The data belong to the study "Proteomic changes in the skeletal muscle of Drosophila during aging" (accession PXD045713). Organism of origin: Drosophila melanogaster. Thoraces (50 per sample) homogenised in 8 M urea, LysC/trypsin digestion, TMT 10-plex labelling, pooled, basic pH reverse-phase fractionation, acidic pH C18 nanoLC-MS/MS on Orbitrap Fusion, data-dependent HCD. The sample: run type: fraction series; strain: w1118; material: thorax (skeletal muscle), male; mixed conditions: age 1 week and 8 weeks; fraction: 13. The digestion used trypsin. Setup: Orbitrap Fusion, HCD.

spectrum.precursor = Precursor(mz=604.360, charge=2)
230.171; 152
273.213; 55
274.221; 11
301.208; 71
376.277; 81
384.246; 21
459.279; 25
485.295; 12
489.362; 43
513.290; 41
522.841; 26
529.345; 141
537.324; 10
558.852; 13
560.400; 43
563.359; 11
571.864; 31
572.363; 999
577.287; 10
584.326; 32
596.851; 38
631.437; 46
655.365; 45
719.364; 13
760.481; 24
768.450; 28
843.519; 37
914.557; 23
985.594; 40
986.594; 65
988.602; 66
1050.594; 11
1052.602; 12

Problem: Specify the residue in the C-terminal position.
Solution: Lysine, symbol K.

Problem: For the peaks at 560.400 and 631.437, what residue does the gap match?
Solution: The gap is 71.037, which matches alanine (A), residue mass 71.037.

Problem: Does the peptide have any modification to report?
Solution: Yes - a TMT 6/10/11-plex tag on the N-terminus, oxidation on M2 and a TMT 6/10/11-plex tag on K7.

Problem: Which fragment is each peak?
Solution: 376.277 = y(1) +K[TMT6plex]; 489.362 = y(2) +L; 560.400 = y(3) +A; 631.437 = y(4) +A; 760.481 = y(5) +E; 301.208 = b(1) +[TMT6plex]-A; 577.287 = b(3) +M[Oxidation]E; 719.364 = b(5) +AA; 843.519 = y(6)-CH4SO; 384.246 = b(2)-CH4SO; 513.290 = b(3)-CH4SO; 584.326 = b(4)-CH4SO; 655.365 = b(5)-CH4SO; 768.450 = b(6)-CH4SO; 273.213 = a(1); 572.363 = prec-CH4SO++; 230.171 = cleaved tag

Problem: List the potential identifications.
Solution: [TMT6plex]-AM[Oxidation]EAALK[TMT6plex]
Estimated confidence: near certain, 99%

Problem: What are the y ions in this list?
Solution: y1, y2, y3, y4 and y5.

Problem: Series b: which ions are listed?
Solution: b1, b3 and b5.